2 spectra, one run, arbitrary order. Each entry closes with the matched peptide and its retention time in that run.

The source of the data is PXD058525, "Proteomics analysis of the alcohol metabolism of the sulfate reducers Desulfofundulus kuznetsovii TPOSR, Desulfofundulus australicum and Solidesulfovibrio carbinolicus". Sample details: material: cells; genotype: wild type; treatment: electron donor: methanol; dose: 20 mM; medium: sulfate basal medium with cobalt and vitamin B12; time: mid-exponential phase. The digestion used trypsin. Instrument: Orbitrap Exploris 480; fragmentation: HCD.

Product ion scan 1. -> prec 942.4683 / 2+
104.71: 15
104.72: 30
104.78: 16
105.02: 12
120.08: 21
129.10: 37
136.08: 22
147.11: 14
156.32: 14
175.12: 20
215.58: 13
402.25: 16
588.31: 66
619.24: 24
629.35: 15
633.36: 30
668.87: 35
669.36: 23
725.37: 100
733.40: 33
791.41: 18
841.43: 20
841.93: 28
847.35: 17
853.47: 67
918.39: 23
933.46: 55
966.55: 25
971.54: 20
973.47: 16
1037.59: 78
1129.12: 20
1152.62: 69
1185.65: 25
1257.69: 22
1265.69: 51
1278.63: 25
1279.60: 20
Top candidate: AMTDEALDALKHGEVQR (confidence 0.99)
Ion assignments: {"175.12": "y1", "402.25": "y3", "588.31": "y5", "725.37": "y6", "853.47": "y7", "966.55": "y8", "1037.59": "y9", "1152.62": "y10", "1265.69": "y11", "633.36": "y11++", "668.87": "y12++", "733.40": "y13++", "841.43": "y15++", "619.24": "b6", "847.35": "b8", "918.39": "b9", "1278.63": "b12-H2O", "1279.60": "b12-NH3", "933.46": "prec-H2O++", "841.93": "y15++ 13C"}
tR = 51.2 min

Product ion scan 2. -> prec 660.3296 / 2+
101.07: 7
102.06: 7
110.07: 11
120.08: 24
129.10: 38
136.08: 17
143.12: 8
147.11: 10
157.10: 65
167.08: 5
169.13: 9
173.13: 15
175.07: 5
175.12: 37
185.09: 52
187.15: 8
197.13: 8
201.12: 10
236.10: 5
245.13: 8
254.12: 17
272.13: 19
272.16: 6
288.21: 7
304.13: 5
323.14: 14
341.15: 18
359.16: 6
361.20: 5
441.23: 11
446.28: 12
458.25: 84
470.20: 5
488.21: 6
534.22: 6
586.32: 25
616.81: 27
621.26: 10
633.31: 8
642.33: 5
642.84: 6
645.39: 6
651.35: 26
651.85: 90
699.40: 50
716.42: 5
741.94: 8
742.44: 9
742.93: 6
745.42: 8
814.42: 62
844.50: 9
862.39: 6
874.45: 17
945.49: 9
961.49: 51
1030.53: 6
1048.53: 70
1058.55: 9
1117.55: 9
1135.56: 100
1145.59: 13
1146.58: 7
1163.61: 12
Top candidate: SPSSFN(+0.98)LQPWR (confidence 0.99)
Ion assignments: {"175.12": "y1", "361.20": "y2", "458.25": "y3", "586.32": "y4", "699.40": "y5", "814.42": "y6", "961.49": "y7", "1048.53": "y8", "1135.56": "y9", "616.81": "y10++", "185.09": "b2", "272.13": "b3", "359.16": "b4", "621.26": "b6", "441.23": "y3-NH3", "1030.53": "y8-H2O", "1117.55": "y9-H2O", "167.08": "b2-H2O", "254.12": "b3-H2O", "341.15": "b4-H2O", "488.21": "b5-H2O", "157.10": "a2", "175.07": "internal SS", "534.22": "internal PSSFN(+0.98)", "101.07": "imm(Q)", "120.08": "imm(F)"}
tR = 32.1 min